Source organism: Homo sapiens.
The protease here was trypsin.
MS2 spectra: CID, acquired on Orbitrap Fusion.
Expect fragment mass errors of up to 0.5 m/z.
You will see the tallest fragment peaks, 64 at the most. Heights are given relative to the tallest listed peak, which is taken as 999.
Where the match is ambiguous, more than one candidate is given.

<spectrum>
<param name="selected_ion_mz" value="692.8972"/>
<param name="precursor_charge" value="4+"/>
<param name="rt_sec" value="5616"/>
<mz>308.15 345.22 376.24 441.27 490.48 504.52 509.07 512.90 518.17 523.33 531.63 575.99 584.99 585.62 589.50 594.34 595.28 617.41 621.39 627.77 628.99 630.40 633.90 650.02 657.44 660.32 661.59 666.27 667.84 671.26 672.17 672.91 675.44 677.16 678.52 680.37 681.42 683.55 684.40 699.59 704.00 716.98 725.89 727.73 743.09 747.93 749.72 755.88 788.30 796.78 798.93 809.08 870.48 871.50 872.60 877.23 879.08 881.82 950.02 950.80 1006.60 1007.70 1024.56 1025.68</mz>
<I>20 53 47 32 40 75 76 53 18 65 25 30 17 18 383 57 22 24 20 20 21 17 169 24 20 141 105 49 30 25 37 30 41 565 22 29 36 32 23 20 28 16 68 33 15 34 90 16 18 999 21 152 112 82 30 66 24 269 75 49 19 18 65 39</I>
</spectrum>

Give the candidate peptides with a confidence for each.
(+229.16)-DPFAPLHK(+42.01)PPRPQPPEVAFK(+229.16) 0.99

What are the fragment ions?
b1	345.22
y1	376.24
y2	523.33
b8++	589.50
y3	594.34
y3 isotope	595.28
y9++	621.39
y14+++	633.90
b4	660.32
y4-H2O	675.44
y10++	699.59
y11++	747.93
b18+++	749.72
y12++	796.78
y19+++	809.08
b6	870.48
y13++	881.82
y14++	950.02